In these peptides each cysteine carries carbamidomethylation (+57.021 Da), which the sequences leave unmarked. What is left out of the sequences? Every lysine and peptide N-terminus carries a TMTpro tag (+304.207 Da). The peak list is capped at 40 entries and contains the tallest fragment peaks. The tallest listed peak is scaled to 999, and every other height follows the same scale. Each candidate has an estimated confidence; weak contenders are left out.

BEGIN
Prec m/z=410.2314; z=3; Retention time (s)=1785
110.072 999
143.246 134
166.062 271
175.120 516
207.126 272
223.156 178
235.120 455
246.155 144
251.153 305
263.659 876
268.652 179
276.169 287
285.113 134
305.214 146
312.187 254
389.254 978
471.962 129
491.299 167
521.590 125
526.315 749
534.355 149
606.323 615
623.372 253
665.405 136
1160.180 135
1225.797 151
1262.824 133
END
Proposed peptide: WDPHLTR
Posterior probability: 0.99
PTMs: only the fixed ones | Intensity explained: 79% | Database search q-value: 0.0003 | From protein: Mannosyl-oligosaccharide glucosidase (Mogs, Q80UM7) | Protein positions: 459-465 | Precursor neutral mass: 1227.672 Da
Assigned peaks:
175.12 → y1
276.17 → y2
389.25 → y3
526.32 → y4
263.66 → y4^2
623.37 → y5
312.19 → y5^2
491.30 → b1
606.32 → b2
207.13 → internal PH-CO
223.16 → internal HL-CO
235.12 → internal PH
251.15 → internal HL
110.07 → imm H
305.21 → intact tag

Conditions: Source species: Mus musculus. Experimental condition: material: medial prefrontal cortex. Proteins were subjected to digestion with trypsin. The mass spectrometer used for acquisition was Orbitrap Fusion Lumos.